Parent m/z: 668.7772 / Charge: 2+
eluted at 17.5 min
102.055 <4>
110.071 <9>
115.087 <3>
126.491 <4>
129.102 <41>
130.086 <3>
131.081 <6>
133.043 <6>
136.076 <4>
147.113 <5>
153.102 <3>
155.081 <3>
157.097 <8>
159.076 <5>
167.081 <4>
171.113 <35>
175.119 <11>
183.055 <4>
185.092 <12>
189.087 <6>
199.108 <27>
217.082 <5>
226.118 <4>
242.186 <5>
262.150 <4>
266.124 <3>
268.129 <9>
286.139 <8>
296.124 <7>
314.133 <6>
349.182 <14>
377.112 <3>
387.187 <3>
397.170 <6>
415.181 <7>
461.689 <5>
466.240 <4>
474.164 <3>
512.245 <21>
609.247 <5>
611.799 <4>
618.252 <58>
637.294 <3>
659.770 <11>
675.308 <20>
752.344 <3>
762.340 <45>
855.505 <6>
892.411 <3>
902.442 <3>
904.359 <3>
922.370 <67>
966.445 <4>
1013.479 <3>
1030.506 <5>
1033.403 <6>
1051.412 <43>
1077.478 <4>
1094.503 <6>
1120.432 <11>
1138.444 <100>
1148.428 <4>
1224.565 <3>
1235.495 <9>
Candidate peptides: {"TPSEC(+57.02)SYYSSR": "firm"}
Mods: carbamidomethylation on C5
Precursor mass error: -0.2 ppm
Explained intensity: 79%
Bonds covered: 10 of 10
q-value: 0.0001
Source protein: Leucine-rich repeat flightless-interacting protein 2 (LRRFIP2, Q9Y608)
Position in protein: 219-229
Measured neutral mass: 1335.540 Da
Ions assigned: E immonium at 102.055 | C(cam) immonium at 133.043 | Y immonium at 136.076 | int. PS-CO at 157.097 | int. PS-H2O at 167.081 | a2 at 171.113 | y1 at 175.119 | int. PS at 185.092 | int. SE-CO at 189.087 | b2 at 199.108 | int. SE at 217.082 | y2 at 262.150 | b3-H2O at 268.129 | b3 at 286.139 | int. PSE-H2O at 296.124 | int. PSE at 314.133 | y3 at 349.182 | int. SEC(+57.02) at 377.112 | a4 at 387.187 | b4-H2O at 397.170 | b4 at 415.181 | y7(2+) at 461.689 | int. PSEC(+57.02) at 474.164 | y4 at 512.245 | y10-H2O(2+) at 609.247 | y10(2+) at 618.252 | p-H2O(2+) at 659.770 | y5 at 675.308 | y6 at 762.340 | y7-H2O at 904.359 | y7 at 922.370 | y8-H2O at 1033.403 | y8 at 1051.412 | y9-H2O at 1120.432 | y9 at 1138.444 | y10 at 1235.495

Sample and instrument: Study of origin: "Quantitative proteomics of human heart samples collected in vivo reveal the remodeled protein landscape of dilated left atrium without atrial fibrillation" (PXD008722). Species: Homo sapiens. Experimental condition: material: right atrium biopsy; clinical group: mitral valve regurgitation; fraction: 4. The proteins were cleaved with trypsin. MS instrument: Q Exactive | fragmentation: HCD.